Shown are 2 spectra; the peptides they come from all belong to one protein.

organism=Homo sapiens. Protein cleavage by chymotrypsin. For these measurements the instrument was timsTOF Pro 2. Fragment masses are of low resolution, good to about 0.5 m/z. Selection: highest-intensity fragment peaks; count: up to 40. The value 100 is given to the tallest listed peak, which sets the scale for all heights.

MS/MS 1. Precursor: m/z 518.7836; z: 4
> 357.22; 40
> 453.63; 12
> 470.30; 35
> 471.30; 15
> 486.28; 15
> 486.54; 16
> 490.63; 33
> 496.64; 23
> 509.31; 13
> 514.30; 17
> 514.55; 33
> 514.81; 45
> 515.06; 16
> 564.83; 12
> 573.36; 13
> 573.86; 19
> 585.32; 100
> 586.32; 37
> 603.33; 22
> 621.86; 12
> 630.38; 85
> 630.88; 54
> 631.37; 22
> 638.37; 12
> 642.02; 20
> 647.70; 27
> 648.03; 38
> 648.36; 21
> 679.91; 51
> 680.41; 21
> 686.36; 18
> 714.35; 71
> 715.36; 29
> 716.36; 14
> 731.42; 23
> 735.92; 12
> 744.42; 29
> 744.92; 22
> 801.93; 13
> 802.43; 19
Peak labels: {"603.33": "y5", "731.42": "y6 +K", "509.31": "y9^2+ +SAK", "573.36": "y10^2+ +K", "630.38": "y11^2+ +N", "679.91": "y12^2+ +V", "744.42": "y13^2+ +E", "801.93": "y14^2+ +D", "357.22": "b3 +RAE", "470.30": "b4 +L", "585.32": "b5 +D", "714.35": "b6 +E", "648.03": "b17^3+", "686.36": "a6", "514.55": "precursor-H2O^4+", "471.30": "b4 13C", "586.32": "b5 13C", "715.36": "b6 13C"}
Putative peptide: RAELDEVNKSAKKREGEL
P(correct): 0.99
Could also be: none

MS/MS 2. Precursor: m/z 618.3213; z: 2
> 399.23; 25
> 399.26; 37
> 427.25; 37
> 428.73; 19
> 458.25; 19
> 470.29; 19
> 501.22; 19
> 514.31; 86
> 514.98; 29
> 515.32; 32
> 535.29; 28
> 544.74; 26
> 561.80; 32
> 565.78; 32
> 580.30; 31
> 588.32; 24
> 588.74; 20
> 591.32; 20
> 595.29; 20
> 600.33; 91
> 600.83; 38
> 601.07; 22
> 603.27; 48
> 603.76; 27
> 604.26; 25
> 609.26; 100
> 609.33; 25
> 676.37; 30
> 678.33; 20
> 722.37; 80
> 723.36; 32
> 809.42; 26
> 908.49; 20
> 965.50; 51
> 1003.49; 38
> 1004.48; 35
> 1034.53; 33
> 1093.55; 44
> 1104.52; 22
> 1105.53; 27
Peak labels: {"514.31": "y5", "809.42": "y8 +AHS", "908.49": "y9 +V", "965.50": "y10 +G", "1093.55": "y12 +GA", "427.25": "b6", "722.37": "b9 +AHS", "1003.49": "b12 +PPS", "1104.52": "b13 +T", "470.29": "a7", "399.23": "a6 or y4-H2O", "609.26": "precursor-H2O^2+", "723.36": "b9 13C"}
Putative peptide: AAGAGVAHSPPSTL
P(correct): 0.99
Could also be: none

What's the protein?
Lamin-B2 (LMNB2, Q03252).

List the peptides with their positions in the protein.
RAELDEVNKSAKKREGEL (125-142), AAGAGVAHSPPSTL (533-546).

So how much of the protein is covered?
That is 32 of 620 residues, so 5%.